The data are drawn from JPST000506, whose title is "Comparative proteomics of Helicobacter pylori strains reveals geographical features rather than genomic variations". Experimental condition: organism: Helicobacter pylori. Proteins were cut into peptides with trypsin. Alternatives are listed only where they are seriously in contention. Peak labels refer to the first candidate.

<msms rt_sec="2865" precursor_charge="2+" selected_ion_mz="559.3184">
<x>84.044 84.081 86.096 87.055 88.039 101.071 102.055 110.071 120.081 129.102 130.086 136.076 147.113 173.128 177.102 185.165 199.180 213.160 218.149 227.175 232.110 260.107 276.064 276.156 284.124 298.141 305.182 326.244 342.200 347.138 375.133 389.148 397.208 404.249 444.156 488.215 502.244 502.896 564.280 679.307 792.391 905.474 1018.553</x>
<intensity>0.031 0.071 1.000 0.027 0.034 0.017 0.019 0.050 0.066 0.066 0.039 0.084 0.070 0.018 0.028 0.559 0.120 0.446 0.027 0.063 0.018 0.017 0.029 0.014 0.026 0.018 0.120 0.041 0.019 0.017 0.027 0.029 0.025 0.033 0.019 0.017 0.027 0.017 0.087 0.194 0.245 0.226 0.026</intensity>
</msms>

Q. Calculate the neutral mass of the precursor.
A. 1116.622 Da; that is (m/z − 1.00728) times 2.

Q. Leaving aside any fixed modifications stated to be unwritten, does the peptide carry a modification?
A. Yes. To report: carbamidomethylation on C6.

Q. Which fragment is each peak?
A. 86.096 = Imm-L/I, 185.165 = a2, 213.160 = b2, 792.391 = y7, 905.474 = y8, 679.307 = y6, 305.182 = y3, 199.180 = int(LI-CO), 564.280 = y5, 84.081 = Imm-K-NH3, 147.113 = y1, 129.102 = y1-H2O, 227.175 = int(LI), 326.244 = b3, 130.086 = y1-NH3, 88.039 = Imm-D, 404.249 = y4, 389.148 = int(LDC[+57.0215]), 276.064 = int(DC[+57.0215]), 218.149 = y2, 375.133 = int(DC[+57.0215]V), 1018.553 = y9, 342.200 = int(ILD), 232.110 = int(C[+57.0215]V-CO), 260.107 = int(C[+57.0215]V), 347.138 = int(C[+57.0215]VS), 488.215 = int(LDC[+57.0215]V)

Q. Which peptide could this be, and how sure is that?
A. VLILDC[+57.0215]VSAK
Match probability: 99%
Lower-ranked matches: -

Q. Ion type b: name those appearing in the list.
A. b2 and b3.

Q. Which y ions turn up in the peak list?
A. y1, y2, y3, y4, y5, y6, y7, y8 and y9.

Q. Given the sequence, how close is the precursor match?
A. The error is +0.9 ppm relative to the theoretical m/z of 559.3179.